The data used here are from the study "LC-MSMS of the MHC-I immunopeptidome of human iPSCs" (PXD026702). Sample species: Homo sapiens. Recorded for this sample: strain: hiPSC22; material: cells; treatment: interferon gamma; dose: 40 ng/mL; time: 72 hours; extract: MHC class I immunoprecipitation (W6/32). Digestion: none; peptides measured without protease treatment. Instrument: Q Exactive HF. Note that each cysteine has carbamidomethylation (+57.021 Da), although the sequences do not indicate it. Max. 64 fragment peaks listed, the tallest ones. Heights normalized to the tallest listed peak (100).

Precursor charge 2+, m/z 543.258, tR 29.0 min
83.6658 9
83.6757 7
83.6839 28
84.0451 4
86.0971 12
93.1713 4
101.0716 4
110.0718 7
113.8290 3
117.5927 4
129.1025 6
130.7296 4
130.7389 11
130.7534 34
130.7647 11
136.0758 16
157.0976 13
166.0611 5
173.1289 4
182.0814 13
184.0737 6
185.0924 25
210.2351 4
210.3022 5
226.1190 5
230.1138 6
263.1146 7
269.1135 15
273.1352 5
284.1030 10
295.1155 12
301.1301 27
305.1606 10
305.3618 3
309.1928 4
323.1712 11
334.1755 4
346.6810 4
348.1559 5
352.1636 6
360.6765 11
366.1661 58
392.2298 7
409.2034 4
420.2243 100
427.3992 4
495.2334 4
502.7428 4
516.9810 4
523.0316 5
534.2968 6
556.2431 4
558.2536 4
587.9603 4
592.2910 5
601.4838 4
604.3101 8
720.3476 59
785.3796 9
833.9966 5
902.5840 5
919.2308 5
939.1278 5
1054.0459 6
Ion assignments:
m/z 182.0814: y1
m/z 269.1135: y2
m/z 366.1661: y3
m/z 785.3796: y7
m/z 301.1301: b2
m/z 495.2334: b4
m/z 592.2910: b5
m/z 720.3476: b6
m/z 360.6765: b6(2+)
m/z 409.2034: b7(2+)
m/z 348.1559: y3-18
m/z 352.1636: b6-17(2+)
m/z 273.1352: a2
m/z 323.1712: internal PPQ
m/z 420.2243: internal PPPQ
m/z 604.3101: internal PPPQPS
m/z 84.0451: immonium Q-17
m/z 101.0716: immonium Q
m/z 110.0718: immonium H
m/z 136.0758: immonium Y
Match: YHPPPQPSY (firm, 99%)
Explained intensity: 53%
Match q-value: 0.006
Protein match: Chromatin remodeling regulator CECR2 (CECR2, Q9BXF3)
Residues: 1206-1214
Neutral mass: 1084.501 Da
Order taken from the database: Y1-H2